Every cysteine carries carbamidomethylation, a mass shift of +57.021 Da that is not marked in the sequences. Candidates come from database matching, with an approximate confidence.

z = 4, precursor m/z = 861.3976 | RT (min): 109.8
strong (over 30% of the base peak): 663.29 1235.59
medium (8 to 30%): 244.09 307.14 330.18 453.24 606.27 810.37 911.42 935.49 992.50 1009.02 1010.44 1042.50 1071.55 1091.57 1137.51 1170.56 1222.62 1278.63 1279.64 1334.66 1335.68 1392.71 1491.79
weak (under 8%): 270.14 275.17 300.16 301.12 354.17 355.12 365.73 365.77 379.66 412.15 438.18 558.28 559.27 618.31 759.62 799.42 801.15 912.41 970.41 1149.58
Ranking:
- AVEDQGADWVHVDVMDGHFVPNLTFGPAMCK	90%
Mods: only the fixed ones
Chemical formula: C152H224N40O46S3
Error: +0.9 ppm
Matched intensity: 47%
Cleavages seen: 10 of 30
From protein: Ribulose-phosphate 3-epimerase (rpe, A1B565)
Protein positions: 41-71
Order not fixed by the main ion series: A1-E3, D4-D16, G17-F19, P21-L23, P27-A28, C30-K31
Marked peaks: 244.09 internal DQ | 300.16 b3 | 301.12 internal DQG | 307.14 y2 | 438.18 y3 | 559.27 y15+++ | 606.27 y5 | 618.31 y11++ | 663.29 y6 | 810.37 y7 | 911.42 y8 | 1235.59 y11 | 1334.66 y12

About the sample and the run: The sample was obtained from Paracoccus denitrificans PD1222. Sample conditions: strain: PD1222; material: cells; time: mid-exponential phase; extract: SDS lysate, tryptic peptides (SP3). Enzyme: trypsin. Instrument for these spectra: Q Exactive.